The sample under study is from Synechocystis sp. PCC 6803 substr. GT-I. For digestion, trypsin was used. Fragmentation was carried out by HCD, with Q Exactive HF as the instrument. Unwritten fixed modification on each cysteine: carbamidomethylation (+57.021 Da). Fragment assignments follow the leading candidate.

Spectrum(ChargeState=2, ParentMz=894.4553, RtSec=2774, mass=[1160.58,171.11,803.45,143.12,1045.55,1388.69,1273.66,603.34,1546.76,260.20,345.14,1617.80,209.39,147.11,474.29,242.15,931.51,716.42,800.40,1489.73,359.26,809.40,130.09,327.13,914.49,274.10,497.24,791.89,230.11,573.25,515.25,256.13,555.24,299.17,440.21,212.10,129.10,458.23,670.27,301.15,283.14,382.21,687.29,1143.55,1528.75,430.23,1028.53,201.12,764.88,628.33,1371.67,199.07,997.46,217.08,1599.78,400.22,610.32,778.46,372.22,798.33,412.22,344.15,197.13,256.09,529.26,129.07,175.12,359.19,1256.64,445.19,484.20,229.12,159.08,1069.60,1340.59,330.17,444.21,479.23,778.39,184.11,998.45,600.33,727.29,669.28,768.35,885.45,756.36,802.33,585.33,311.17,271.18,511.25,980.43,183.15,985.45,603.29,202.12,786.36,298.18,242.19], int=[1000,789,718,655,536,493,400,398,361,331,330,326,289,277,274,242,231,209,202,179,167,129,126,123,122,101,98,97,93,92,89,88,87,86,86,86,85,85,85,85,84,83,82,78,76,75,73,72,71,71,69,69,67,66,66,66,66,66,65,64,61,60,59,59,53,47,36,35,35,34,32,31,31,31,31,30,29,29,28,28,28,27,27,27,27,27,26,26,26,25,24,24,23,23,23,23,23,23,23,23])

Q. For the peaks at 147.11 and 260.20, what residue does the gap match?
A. The gap is 113.09, which matches leucine or isoleucine (L/I), residue mass 113.08.

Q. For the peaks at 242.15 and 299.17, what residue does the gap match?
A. Observed difference: 57.02. Matching residue: glycine (G). Residue mass: 57.02.

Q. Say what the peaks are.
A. 147.11 y1; 260.20 y2; 359.26 y3; 474.29 y4; 603.34 y5; 716.42 y6; 803.45 y7; 931.51 y8; 1045.55 y9; 1160.58 y10; 1273.66 y11; 1388.69 y12; 1489.73 y13; 1546.76 y14; 1617.80 y15; 809.40 y15^2; 171.11 b2; 242.15 b3; 299.17 b4; 400.22 b5; 515.25 b6; 628.33 b7; 985.45 b10; 129.10 y1-H2O; 130.09 y1-NH3; 242.19 y2-H2O; 585.33 y5-H2O; 914.49 y8-NH3; 1028.53 y9-NH3; 1143.55 y10-NH3; 1256.64 y11-NH3; 1371.67 y12-NH3; 1528.75 y14-H2O; 764.88 y14-H2O^2; 1599.78 y15-H2O; 800.40 y15-H2O^2; 382.21 b5-H2O; 497.24 b6-H2O; 610.32 b7-H2O; 143.12 a2; 271.18 a4; 372.22 a5; 600.33 a7; 885.45 precursor-H2O^2; 129.07 internal AG; 159.08 internal GT; 199.07 internal TD-H2O; 201.12 internal SI; 212.10 internal AGT-H2O; 217.08 internal TD; 229.12 internal DL; 230.11 internal AGT; 256.09 internal GTD-H2O; 274.10 internal GTD; 330.17 internal TDL; 344.15 internal DLD; 345.14 internal AGTD; 445.19 internal TDLD; 458.23 internal QSIE

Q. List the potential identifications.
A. AVAGTDLDNQSIEDVIK [99%]

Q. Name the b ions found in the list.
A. b2, b3, b4, b5, b6, b7 and b10.

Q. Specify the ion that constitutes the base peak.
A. Peak m/z 1160.58 -> y10: the last 10 residues (DNQSIEDVIK), charge 1+.